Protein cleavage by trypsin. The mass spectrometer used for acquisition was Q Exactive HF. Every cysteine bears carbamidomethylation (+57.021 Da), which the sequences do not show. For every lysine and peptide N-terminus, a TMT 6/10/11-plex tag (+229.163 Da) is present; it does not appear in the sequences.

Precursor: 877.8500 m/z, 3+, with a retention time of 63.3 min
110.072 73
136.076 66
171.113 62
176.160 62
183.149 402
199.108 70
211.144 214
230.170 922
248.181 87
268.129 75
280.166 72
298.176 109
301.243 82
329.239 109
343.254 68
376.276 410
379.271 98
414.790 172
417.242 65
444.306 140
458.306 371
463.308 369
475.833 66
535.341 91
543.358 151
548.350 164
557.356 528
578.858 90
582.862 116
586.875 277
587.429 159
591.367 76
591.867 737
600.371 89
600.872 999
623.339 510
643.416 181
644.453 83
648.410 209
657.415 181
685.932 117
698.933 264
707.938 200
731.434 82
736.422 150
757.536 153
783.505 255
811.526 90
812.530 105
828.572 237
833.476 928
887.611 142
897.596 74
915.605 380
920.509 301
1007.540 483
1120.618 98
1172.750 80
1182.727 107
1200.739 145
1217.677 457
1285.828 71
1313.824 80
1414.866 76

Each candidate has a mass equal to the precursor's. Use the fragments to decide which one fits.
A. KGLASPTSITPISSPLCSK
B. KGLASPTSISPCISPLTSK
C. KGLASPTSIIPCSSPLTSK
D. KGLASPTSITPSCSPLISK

A
The b and y ion matches total 25 for A, 15 for B, 15 for C and 19 for D.

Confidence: near certain
Peak labels: 376.276 [y1], 463.308 [y2], 623.339 [y3], 736.422 [y4], 833.476 [y5], 417.242 [y5 2+], 920.509 [y6], 1007.540 [y7], 1120.618 [y8], 1217.677 [y9], 587.429 [b1], 644.453 [b2], 757.536 [b3], 379.271 [b3 2+], 828.572 [b4], 414.790 [b4 2+], 915.605 [b5], 458.306 [b5 2+], 557.356 [b7 2+], 1200.739 [b8], 600.872 [b8 2+], 1313.824 [b9], 657.415 [b9 2+], 1414.866 [b10], 707.938 [b10 2+], 897.596 [b5-H2O], 548.350 [b7-H2O 2+], 1182.727 [b8-H2O], 591.867 [b8-H2O 2+], 648.410 [b9-H2O 2+], 698.933 [b10-H2O 2+], 887.611 [a5], 1172.750 [a8], 1285.828 [a9], 171.113 [GL internal], 183.149 [PI-CO internal], 199.108 [PT internal], 211.144 [PI internal], 280.166 [PIS-H2O internal], 298.176 [PIS internal], 230.170 [intact tag]